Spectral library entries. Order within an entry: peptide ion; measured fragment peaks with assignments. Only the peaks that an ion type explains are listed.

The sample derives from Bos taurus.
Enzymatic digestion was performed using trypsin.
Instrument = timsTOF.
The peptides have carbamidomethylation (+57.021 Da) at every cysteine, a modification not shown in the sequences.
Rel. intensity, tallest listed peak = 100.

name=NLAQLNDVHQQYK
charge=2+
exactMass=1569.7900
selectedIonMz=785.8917
#;peak_mz;Intensity %;annotation
1;228.134;7;b2
2;299.169;8;b3
3;310.177;3;y2
4;427.227;11;b4
5;471.215;3;int QLND
6;540.310;7;b5
7;566.287;7;y4
8;567.287;7;b10(2+)
9;672.332;24;y11(2+)
10;703.347;24;y5
11;720.357;3;y12-17(2+)
12;802.419;6;y6
13;917.437;5;y7
14;1005.503;5;b9
15;1031.485;15;y8
16;1032.480;16;y8+i
17;1144.566;25;y9
18;1254.603;8;y10-18
19;1261.628;5;b11
20;1272.620;13;y10
21;1343.658;52;y11
22;1570.786;100;parent
ID confidence: 99%

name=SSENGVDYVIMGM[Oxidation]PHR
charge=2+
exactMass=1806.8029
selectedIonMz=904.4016
#;peak_mz;Intensity %;annotation
1;418.152;31;b4
2;475.170;16;b5
3;556.259;33;y4
4;557.211;35;b6-17
5;613.279;74;y5
6;680.323;35;y6-64
7;689.270;37;b7
8;744.322;83;y6
9;834.312;15;b8-18
10;835.304;28;b8-17
11;857.402;94;y7
12;872.402;28;parent-64(2+)
13;895.398;21;parent-18(2+)
14;895.889;42;parent-17(2+)
15;951.397;19;b9
16;956.470;65;y8
17;1055.533;14;y9-64
18;1119.544;24;y9
19;1504.688;100;y13
ID confidence: 99%

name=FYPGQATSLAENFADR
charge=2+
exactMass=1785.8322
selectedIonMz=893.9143
#;peak_mz;Intensity %;annotation
1;283.140;3;a2
2;622.289;2;y5
3;661.821;2;y12(2+)
4;664.297;5;b6
5;751.338;3;y6
6;805.341;2;y7-17
7;822.368;11;y7
8;935.447;4;y8
9;1022.501;3;y9
10;1123.532;7;y10
11;1176.534;2;y11-18
12;1194.593;4;y11
13;1458.668;15;y14-18
14;1476.696;100;y14
15;1786.827;26;parent
ID confidence: 99%